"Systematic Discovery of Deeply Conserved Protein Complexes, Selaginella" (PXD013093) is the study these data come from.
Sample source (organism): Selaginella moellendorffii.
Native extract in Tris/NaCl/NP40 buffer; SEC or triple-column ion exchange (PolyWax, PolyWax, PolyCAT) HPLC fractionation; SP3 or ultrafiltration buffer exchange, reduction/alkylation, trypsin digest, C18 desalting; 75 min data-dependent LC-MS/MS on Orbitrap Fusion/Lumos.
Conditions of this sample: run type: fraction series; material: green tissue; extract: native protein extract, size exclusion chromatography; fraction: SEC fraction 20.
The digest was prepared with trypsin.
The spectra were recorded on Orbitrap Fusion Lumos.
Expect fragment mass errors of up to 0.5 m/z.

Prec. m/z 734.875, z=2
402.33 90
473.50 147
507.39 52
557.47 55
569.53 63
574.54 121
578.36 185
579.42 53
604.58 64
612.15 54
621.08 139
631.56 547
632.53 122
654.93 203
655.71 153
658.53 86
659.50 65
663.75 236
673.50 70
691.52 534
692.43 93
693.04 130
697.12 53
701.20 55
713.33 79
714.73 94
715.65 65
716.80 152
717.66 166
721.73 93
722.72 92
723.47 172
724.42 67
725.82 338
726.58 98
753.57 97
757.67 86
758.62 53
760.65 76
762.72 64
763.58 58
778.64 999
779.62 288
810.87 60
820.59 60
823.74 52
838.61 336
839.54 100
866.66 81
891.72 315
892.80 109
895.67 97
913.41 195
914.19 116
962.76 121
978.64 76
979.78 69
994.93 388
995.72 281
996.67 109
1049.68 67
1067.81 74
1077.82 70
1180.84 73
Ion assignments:
778.64,y7
631.56,y6
691.52,b6
725.82,p-H2O++
838.61,b7
891.72,y8
779.62,y7 M+1
578.36,b5
473.50,y4
621.08,y11++
632.53,y6 M+1
574.54,y5
962.76,y9
892.80,y8 M+1
839.54,b7 M+1
895.67,b8
692.43,b6 M+1
402.33,y3
978.64,b9-H2O
760.65,y7-H2O
1067.81,b10
1180.84,b11
673.50,b6-H2O
1077.82,y10
1049.68,b10-H2O
820.59,b7-H2O
557.47,y5-NH3
579.42,b5 M+1
507.39,b4
Potential peptides:
* LDYDAIFGTALNR: 0.99
Mods: none
Chemical formula: C66H101N17O21
Monoisotopic mass: 1467.7358 Da
Bond coverage: 10 of 12
Protein's organism: Selaginella moellendorffii
Observed mass: 1467.735 Da
Residues whose order the peaks leave open: L1-D2, N12-R13